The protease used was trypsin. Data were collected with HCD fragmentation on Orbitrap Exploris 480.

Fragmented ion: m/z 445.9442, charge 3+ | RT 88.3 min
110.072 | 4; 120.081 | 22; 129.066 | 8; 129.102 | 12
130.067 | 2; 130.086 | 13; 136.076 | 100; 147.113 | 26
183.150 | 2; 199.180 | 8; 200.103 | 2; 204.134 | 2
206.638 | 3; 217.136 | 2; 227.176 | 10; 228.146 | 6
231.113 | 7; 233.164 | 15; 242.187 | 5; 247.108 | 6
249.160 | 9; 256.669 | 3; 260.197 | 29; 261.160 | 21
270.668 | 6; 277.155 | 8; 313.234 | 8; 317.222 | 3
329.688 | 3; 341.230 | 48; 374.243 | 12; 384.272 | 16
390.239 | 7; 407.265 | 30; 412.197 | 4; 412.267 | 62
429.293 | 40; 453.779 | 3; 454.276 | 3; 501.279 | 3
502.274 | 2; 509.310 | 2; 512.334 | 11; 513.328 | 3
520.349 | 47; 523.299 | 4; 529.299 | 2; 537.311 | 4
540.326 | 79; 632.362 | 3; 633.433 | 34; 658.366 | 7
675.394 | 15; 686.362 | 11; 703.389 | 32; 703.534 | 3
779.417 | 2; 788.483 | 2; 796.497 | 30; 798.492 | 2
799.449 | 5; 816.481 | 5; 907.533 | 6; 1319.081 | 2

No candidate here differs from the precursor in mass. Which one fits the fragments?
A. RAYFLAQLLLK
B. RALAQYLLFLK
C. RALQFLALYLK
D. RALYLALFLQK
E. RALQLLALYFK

The answer is B. Matched b and y fragment ions: 3 for A, 16 for B, 4 for C, 3 for D and 3 for E.

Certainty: almost certain, 99%
Peak assignments: y1 at 147.11 | y2 at 260.20 | y3 at 407.27 | y3^2 at 204.13 | y4 at 520.35 | y5 at 633.43 | y5^2 at 317.22 | y6 at 796.50 | b2 at 228.15 | b3 at 341.23 | b4 at 412.27 | b4^2 at 206.64 | b5 at 540.33 | b5^2 at 270.67 | b6 at 703.39 | b7 at 816.48 | y1-18 at 129.10 | y1-17 at 130.09 | y2-18 at 242.19 | y3-17 at 390.24 | y7-17 at 907.53 | b5-17 at 523.30 | b6-17 at 686.36 | b7-17 at 799.45 | a3 at 313.23 | a4 at 384.27 | a5 at 512.33 | a6 at 675.39 | a7 at 788.48 | internal LL-28 at 199.18 | internal AQ at 200.10 | internal LL at 227.18 | internal LF-28 at 233.16 | internal YL-28 at 249.16 | internal LF at 261.16 | internal YL at 277.16 | internal LLF at 374.24 | internal YLLF at 537.31 | imm. F at 120.08 | imm. Y at 136.08